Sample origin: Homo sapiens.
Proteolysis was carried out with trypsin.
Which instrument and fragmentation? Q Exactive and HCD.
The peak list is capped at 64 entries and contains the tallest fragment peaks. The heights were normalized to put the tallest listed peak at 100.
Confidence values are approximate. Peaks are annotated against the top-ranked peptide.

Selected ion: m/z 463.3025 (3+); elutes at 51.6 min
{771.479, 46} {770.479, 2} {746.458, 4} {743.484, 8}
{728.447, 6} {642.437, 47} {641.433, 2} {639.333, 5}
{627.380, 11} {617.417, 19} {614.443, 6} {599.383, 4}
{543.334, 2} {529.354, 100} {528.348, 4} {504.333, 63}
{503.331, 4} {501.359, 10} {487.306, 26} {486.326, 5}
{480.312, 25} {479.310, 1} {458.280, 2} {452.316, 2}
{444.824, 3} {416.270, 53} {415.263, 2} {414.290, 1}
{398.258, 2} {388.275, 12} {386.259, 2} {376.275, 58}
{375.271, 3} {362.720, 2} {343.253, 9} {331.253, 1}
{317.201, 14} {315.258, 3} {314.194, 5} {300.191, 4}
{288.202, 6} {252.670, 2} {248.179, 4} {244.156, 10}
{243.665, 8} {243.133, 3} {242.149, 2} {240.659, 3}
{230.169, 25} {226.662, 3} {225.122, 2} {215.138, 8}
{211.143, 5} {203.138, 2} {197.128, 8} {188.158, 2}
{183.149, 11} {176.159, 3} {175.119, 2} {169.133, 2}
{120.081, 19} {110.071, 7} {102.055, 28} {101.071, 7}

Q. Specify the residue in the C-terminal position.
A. K, that is, lysine.

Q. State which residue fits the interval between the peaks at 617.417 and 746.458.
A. They sit 129.041 apart, and that matches glutamate (E) (residue mass 129.043).

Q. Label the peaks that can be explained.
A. 376.28 (y1), 504.33 (y2), 252.67 (y2²⁺), 617.42 (y3), 746.46 (y4), 317.20 (b1), 416.27 (b2), 529.35 (b3), 642.44 (b4), 771.48 (b5), 486.33 (y2-H2O), 487.31 (y2-NH3), 244.16 (y2-NH3²⁺), 728.45 (y4-H2O), 398.26 (b2-H2O), 388.28 (a2), 501.36 (a3), 614.44 (a4), 743.48 (a5), 215.14 (internal LE-CO), 225.12 (internal LE-H2O), 242.15 (internal IQ), 243.13 (internal LE), 101.07 (Q immonium), 102.06 (E immonium), 230.17 (tag ion)

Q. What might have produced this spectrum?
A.
- (tmt)-SVLLEIQK(tmt) | 0.99

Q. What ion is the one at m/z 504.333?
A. mz=504.333; ion=y2; description=the last 2 residues (QK), charge 1+

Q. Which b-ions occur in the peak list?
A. b1, b2, b3, b4 and b5.